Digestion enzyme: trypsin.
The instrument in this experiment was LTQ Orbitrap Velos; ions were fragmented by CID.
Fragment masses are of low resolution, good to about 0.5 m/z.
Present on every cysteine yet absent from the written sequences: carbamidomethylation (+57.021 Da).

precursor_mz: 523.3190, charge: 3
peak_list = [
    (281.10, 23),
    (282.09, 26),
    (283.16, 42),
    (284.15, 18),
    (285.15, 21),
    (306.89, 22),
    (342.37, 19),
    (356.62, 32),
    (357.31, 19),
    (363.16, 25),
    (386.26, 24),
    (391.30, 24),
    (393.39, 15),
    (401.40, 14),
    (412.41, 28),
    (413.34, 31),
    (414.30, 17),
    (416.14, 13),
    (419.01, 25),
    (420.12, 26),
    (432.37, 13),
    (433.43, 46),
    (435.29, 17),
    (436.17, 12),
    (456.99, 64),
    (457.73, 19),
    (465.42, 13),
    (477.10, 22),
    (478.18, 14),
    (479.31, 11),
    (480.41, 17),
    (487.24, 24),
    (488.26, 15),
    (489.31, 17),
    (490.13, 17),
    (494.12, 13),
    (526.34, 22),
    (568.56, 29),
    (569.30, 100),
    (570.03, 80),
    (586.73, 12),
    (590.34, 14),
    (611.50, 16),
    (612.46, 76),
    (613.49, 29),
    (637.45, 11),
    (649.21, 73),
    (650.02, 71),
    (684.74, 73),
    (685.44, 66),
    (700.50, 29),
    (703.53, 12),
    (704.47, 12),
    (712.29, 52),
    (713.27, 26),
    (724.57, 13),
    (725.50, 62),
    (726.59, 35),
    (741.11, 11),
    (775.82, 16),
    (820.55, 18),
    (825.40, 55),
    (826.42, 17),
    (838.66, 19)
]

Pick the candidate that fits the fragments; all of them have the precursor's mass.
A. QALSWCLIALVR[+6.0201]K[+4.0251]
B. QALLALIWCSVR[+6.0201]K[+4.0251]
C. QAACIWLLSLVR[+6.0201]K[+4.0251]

C, that is, QAACIWLLSLVR[+6.0201]K[+4.0251]. Compare the matched b and y ions: 3 for A, 3 for B and 10 for C.

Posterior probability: 0.99
Annotated peaks:
y3	412.41
y7++	420.12
y10+++	433.43
y11+++	456.99
y9++	569.30
y5	612.46
y5 isotope	613.49
y10++	649.21
y11++	684.74
y6	725.50
y6 isotope	726.59
y7	838.66